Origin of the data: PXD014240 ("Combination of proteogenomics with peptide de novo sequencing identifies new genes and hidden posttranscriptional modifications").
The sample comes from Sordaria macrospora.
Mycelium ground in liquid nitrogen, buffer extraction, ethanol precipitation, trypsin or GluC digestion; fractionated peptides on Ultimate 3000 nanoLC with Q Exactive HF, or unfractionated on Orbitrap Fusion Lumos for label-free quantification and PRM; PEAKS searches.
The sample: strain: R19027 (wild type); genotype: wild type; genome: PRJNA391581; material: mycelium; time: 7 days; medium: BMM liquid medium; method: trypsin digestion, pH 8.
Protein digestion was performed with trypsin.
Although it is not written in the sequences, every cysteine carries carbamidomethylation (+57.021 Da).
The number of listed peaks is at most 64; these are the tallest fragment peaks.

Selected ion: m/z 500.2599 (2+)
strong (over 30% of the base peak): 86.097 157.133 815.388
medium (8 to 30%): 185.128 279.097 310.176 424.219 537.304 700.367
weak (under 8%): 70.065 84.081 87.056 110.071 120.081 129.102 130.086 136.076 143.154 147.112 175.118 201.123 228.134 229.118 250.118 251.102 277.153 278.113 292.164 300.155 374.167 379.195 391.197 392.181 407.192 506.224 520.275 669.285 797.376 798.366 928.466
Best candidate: AIDYLNYK
Estimated confidence: firm
Mods: none
Calculated mass: 998.5073 Da
Backbone bonds with an ion: 7 of 7
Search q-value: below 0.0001
Measured neutral mass: 998.505 Da
Marked peaks:
157.133: a2+
86.097: Imm-L/I
815.388: y6+
185.128: b2+
424.219: y3+
310.176: y2+
700.367: y5+
279.097: DY internal
537.304: y4+
392.181: IDY internal
251.102: DY-CO internal
407.192: y3-NH3+
506.224: DYLN internal
129.102: y1-H2O+
300.155: b3+
136.076: Imm-Y
147.112: y1+
228.134: LN internal
391.197: YLN internal
229.118: ID internal
250.118: NY-CO internal
84.081: Imm-K-NH3
798.366: y6-NH3+
520.275: y4-NH3+
278.113: NY internal
201.123: ID-CO internal
130.086: y1-NH3+
797.376: y6-H2O+
928.466: y7+
277.153: YL internal
292.164: y2-H2O+
87.056: Imm-N